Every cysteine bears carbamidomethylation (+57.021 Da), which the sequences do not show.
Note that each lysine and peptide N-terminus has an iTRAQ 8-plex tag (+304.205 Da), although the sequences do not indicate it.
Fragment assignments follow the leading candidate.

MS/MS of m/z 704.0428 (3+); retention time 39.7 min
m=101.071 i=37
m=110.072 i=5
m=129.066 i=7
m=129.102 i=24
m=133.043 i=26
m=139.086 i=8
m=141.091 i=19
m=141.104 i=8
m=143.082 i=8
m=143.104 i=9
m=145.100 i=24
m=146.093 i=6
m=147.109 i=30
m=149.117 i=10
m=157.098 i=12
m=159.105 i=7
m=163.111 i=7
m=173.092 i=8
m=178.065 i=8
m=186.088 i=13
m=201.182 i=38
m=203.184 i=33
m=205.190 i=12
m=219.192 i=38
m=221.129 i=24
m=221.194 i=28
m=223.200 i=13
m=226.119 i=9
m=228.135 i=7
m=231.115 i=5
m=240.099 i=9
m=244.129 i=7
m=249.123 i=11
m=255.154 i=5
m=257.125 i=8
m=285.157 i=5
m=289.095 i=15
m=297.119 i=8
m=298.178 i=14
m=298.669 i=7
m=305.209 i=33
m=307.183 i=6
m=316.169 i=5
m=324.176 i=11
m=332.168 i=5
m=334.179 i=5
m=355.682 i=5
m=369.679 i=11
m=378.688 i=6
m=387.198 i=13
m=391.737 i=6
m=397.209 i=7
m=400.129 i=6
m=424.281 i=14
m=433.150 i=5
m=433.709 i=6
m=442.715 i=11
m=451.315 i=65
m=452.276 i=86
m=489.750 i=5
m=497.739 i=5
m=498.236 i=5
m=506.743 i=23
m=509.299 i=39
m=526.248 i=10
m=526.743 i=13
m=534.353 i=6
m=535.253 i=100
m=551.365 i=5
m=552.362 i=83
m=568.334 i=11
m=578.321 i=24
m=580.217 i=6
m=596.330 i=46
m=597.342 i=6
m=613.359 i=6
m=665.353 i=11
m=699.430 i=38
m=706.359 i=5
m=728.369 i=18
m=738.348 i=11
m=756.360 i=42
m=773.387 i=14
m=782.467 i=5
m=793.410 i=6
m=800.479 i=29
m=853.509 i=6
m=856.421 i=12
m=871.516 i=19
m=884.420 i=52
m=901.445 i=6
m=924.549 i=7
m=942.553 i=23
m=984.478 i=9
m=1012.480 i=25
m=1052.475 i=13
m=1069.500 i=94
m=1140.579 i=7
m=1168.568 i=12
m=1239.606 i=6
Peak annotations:
y1+ +K: 451.315
y2+ +T: 552.362
y3+ +F: 699.430
y4+ +T: 800.479
y5+ +A: 871.516
y6+ +A: 942.553
b1+ +F: 452.276
b2+ +G: 509.299
b3+ +S: 596.330
b4+ +C: 756.360
b5+ +Q: 884.420
b6+ +Q: 1012.480
b7+ +G: 1069.500
b8+ +V: 1168.568
b9+ +A: 1239.606
y2-H2O+: 534.353
y4-H2O+: 782.467
y4-H2O++: 391.737
y5-H2O+: 853.509
y6-H2O+: 924.549
b3-H2O+: 578.321
b4-H2O+: 738.348
b7-NH3+: 1052.475
a1+: 424.281
a3+: 568.334
a4+: 728.369
a5+: 856.421
a6+: 984.478
a8+: 1140.579
int. GV-CO: 129.102
int. AA: 143.082
int. GV: 157.098
int. AT: 173.092
int. QG: 186.088
int. TF-CO: 221.129
int. AAT-H2O: 226.119
int. GVA: 228.135
int. AAT: 244.129
int. TF: 249.123
int. QQ: 257.125
int. QGV: 285.157
int. CQ: 289.095
int. GSCQ: 433.150
immonium Q: 101.071
immonium C(cam): 133.043
cleaved tag: 305.209
Suggested sequence: FGSCQQGVAATFTK (99%)
Modified residues: only the fixed ones
Chemical formula: C79[13C]14H148N24[15N]2O27S
Calculated mass: 2109.1138 Da
Error: -3.4 ppm
Explained intensity: 61%
Observed mass: 2109.107 Da
Residues the ladder does not order: none

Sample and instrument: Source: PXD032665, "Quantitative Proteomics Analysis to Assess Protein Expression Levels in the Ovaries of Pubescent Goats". Derived from Capra hircus. Sample details: strain: Anhui white goat; material: ovary; itraq mix: prepubertal and pubertal ovaries. Cleaved with trypsin. Acquisition instrument: Q Exactive HF.